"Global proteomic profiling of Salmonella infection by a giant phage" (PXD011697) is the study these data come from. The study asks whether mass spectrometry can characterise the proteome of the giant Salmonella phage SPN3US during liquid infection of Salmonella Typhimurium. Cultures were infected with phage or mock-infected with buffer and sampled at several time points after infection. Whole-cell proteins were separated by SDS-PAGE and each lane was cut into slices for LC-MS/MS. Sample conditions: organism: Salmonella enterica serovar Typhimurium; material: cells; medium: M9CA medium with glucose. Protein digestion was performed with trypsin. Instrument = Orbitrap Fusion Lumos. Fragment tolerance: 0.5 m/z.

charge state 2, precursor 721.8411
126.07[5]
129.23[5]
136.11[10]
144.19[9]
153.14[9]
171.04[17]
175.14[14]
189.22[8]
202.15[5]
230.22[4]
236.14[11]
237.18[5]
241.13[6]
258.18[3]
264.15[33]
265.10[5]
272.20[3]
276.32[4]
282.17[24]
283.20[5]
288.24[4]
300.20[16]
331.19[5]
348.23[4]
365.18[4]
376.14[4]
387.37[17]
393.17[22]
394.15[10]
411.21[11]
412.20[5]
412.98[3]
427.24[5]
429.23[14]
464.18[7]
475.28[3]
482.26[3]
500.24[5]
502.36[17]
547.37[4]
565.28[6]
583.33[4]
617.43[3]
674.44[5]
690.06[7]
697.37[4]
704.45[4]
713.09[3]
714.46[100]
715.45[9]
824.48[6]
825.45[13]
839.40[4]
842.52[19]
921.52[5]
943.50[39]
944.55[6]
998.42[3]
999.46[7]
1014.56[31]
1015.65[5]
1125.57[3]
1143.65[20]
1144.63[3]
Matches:
1. [Acetyl]-EQEATQPDDVIR, medium
Measured neutral mass: 1441.668 Da
Matched peaks:
* 714.46 = y6
* 943.50 = y8
* 1014.56 = y9
* 282.17 = b2-H2O
* 1143.65 = y10
* 842.52 = y7
* 502.36 = y4
* 387.37 = y3
* 300.20 = b2
* 429.23 = b3
* 175.14 = y1
* 825.45 = y7-NH3
* 411.21 = b3-H2O
* 715.45 = y6 M+1
* 144.19 = a1
* 824.48 = y7-H2O
* 944.55 = y8 M+1
* 500.24 = b4
* 1015.65 = y9 M+1
* 288.24 = y2
* 583.33 = b5-H2O
* 697.37 = y6-NH3
* 713.09 = parent-H2O++
* 1125.57 = y10-H2O
* 272.20 = a2
* 617.43 = y5
* 482.26 = b4-H2O
* 1144.63 = y10 M+1